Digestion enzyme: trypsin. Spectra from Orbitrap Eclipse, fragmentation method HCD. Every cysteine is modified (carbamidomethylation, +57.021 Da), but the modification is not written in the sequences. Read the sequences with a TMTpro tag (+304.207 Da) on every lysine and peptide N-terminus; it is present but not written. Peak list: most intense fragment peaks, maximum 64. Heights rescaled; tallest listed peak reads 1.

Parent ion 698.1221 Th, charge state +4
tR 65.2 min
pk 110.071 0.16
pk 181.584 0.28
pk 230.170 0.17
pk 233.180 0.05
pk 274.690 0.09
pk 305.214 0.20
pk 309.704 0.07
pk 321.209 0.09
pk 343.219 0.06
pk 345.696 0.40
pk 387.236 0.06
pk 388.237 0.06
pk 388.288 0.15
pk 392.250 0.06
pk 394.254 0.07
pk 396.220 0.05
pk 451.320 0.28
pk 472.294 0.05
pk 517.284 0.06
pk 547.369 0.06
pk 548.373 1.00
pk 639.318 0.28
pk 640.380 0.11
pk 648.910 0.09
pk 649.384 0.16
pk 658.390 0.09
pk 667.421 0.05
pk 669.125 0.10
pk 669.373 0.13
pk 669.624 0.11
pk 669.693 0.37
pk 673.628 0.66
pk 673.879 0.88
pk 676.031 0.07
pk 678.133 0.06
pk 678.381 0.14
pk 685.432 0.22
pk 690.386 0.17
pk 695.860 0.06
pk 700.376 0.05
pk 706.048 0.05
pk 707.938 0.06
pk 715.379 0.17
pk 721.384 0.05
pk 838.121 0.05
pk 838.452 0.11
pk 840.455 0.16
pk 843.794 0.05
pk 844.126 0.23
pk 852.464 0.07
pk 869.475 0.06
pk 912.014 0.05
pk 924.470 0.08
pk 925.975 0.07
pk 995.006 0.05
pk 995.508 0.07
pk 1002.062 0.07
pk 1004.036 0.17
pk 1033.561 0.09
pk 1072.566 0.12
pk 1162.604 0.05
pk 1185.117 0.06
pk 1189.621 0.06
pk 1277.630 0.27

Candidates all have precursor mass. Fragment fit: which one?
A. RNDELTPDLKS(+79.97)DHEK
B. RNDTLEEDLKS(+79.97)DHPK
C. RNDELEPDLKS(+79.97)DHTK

Best fit: B
b and y ions matched: 5 for A, 17 for B and 3 for C.

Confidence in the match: confident
Fragment ions: immonium H (110.071), y2^2 (274.690), cleaved tag (305.214), y3^2 (343.219), b3^2 (345.696), b4^2 (396.220), y1 (451.320), b6^2 (517.284), a2 (547.369), y2 (548.373), b8^2 (639.318), y3-H2O (667.421), prec-H3PO4^4 (673.628), prec-H3PO4^4+i (673.879), y3 (685.432), b3 (690.386), b9^2 (695.860), y6^2 (700.376), y7-H3PO4^2 (707.938), y5-H3PO4 (869.475), b10^2 (912.014), b11^2 (995.508), b12-H3PO4^2 (1004.036), b6 (1033.561), b13-H3PO4^2 (1072.566), b7 (1162.604), b8 (1277.630)